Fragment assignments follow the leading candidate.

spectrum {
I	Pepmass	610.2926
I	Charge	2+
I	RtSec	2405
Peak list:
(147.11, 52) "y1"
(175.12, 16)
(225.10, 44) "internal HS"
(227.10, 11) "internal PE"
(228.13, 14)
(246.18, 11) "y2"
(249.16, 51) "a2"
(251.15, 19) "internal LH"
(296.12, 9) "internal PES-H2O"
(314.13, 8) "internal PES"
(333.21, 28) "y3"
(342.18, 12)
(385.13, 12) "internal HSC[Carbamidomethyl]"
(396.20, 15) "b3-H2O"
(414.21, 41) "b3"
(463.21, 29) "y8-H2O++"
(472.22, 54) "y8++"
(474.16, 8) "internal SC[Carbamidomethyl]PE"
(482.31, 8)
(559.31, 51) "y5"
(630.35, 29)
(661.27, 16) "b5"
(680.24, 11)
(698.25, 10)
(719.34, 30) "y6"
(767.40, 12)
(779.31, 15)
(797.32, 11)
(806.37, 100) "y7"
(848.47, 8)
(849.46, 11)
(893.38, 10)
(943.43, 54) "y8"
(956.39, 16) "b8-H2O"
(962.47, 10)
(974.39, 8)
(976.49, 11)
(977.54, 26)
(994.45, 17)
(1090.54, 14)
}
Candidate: YLHSC[Carbamidomethyl]PESVK (0.99)
Elemental formula: C53H82N14O17S; Theoretical neutral mass: 1218.5703 Da; Precursor mass error: +0.3 ppm; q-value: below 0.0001; Neutral mass: 1218.571 Da; Order not fixed by the main ion series: Y1-L2, P6-E7

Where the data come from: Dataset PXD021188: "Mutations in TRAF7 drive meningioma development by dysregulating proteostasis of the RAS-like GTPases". organism=Homo sapiens. Experimental condition: material: primary meningeal cells; extract: tryptic digest, total proteome. Protease used: trypsin. The mass spectrometer was Q Exactive HF.